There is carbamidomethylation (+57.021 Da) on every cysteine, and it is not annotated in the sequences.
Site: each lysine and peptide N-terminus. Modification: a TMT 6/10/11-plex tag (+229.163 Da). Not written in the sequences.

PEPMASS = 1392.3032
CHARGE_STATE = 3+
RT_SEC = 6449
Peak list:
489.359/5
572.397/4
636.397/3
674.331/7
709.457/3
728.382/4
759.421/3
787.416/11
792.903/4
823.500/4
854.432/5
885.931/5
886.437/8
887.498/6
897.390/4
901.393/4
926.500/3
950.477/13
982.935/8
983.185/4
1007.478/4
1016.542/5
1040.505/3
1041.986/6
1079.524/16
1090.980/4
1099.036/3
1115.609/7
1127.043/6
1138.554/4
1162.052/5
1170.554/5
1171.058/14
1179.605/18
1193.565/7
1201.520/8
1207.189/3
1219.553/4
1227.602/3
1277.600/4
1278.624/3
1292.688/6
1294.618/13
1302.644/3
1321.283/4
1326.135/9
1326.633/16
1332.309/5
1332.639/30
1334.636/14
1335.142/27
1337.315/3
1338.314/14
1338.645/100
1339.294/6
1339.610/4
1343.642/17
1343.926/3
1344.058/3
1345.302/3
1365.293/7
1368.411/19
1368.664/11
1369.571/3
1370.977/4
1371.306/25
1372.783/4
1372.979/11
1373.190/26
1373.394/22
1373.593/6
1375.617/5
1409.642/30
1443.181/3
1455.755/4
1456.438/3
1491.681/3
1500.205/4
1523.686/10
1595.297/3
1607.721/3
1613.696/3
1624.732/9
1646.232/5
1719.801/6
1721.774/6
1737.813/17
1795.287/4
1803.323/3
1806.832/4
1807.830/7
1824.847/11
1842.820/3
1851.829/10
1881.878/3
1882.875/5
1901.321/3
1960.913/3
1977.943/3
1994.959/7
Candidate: NESNIYENTDNTLSGIS(+79.97)NEGEEYIYENHM(+15.99)LK (almost certain, 99%)
Formula: C169[13C]8H271N42[15N]2O68PS; Theoretical neutral mass: 4173.8768 Da; Precursor mass error: +2.6 ppm; Bonds covered: 24 of 30; Organism: Plasmodium falciparum; Order not fixed by the main ion series: N1-E2, S3-N4, N18-E19, G20-E21, N27-H28, L30-K31
Peaks accounted for:
y2	489.36
y3	636.40
y5	887.50
y6	1016.54
y7	1179.61
y8	1292.69
y9	1455.76
y9 2+	728.38
y10 2+	792.90
y12 2+	885.93
y14 2+	1007.48
y15 2+	1090.98
y18 2+	1219.55
y23 2+	1491.68
y29 2+	1851.83
b4	674.33
b5	787.42
b6	950.48
b7	1079.52
b8	1193.57
b9	1294.62
b10	1409.64
b11	1523.69
b12	1624.73
b13	1737.81
b14	1824.85
b15	1881.88
b16	1994.96
y3-CH4SO	572.40
y4-CH4SO	709.46
y5-CH4SO	823.50
y7-CH4SO	1115.61
y13-NH3	1882.88
y15-H3PO4 2+	1041.99
y17-H3PO4 2+	1127.04
y18-H3PO4 2+	1170.55
y21-H3PO4 2+	1334.64
y29-H2O 2+	1842.82
b9-NH3	1277.60
b12-NH3	1607.72
b13-H2O	1719.80
b14-H2O	1806.83
b14-NH3	1807.83
b16-NH3	1977.94
a5	759.42
p-CH4SO 3+	1370.98
y12 2+ 13C	886.44
y18-H3PO4 2+ 13C	1171.06
y21-H3PO4 2+ 13C	1335.14

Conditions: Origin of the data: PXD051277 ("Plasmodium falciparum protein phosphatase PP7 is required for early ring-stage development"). Source species: Plasmodium falciparum 3D7. Experimental condition: strain: 3D7 DiCre PP7-HA:loxP; material: schizonts (saponin-lysed parasite pellet); medium: RPMI 1640 with Albumax II in human erythrocytes; extract: SMOAC phosphopeptide enrichment, basic reversed-phase fractionation; tmt channels: vehicle (DMSO) vs rapamycin-induced PP7 disruption, 5 each; fraction: fraction 4. Protein digestion was performed with trypsin. The mass spectrometer used was Orbitrap Eclipse, with CID as the fragmentation method.